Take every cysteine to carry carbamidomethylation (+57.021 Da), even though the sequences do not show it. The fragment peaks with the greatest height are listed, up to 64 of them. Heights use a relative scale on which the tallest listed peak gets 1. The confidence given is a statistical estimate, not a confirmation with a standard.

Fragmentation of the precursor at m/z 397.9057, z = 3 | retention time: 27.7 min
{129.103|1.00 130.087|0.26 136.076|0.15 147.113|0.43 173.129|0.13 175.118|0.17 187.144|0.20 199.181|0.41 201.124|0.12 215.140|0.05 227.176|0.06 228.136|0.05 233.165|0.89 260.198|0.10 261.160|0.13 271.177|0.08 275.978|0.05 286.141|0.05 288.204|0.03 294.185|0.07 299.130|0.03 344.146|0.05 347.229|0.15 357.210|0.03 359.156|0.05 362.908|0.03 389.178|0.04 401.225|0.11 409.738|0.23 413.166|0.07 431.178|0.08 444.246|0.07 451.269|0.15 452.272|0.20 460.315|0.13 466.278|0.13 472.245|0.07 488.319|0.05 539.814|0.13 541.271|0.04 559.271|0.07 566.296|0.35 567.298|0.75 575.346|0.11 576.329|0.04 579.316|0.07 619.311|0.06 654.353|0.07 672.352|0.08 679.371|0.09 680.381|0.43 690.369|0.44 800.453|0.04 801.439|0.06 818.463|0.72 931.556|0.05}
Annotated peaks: y_1 +K 147.113 | y_2 +I 260.198 | y_3 +S 347.229 | y_4 +I 460.315 | y_5 +D 575.346 | y_6 +D 690.369 | y_7 +K 818.463 | y_7^2 409.738 | y_8 +I 931.556 | y_8^2 466.278 | y_9^2 +F 539.814 | b_2 +IF 261.160 | y_1-H2O 129.103 | y_1-NH3 130.087 | y_6-H2O 672.352 | y_7-H2O 800.453 | y_7-NH3 801.439 | y_7-NH3^2 401.225 | a_2 233.165 | internal IS-CO 173.129 | internal IS 201.124 | internal DDI 344.146 | internal KDD 359.156 | internal DDIS 431.178 | internal IKDD 472.245
Proposed peptide: IFIKDDISIK
Conf.: 99%
Formula: C56H94N12O16
Mass error: +3.5 ppm
Bonds covered: 9 of 9
Neutral mass: 1190.695 Da

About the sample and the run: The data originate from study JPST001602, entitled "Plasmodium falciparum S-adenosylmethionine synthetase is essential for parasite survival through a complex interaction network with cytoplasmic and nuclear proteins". Recorded for this sample: organism: Plasmodium falciparum; strain: NF54; extract: streptavidin pull-down of biotinylated proteins; method: nanoLC-MS/MS Orbitrap Exploris 480 DDA positive mode. The protease used was trypsin. The fragmentation method was HCD.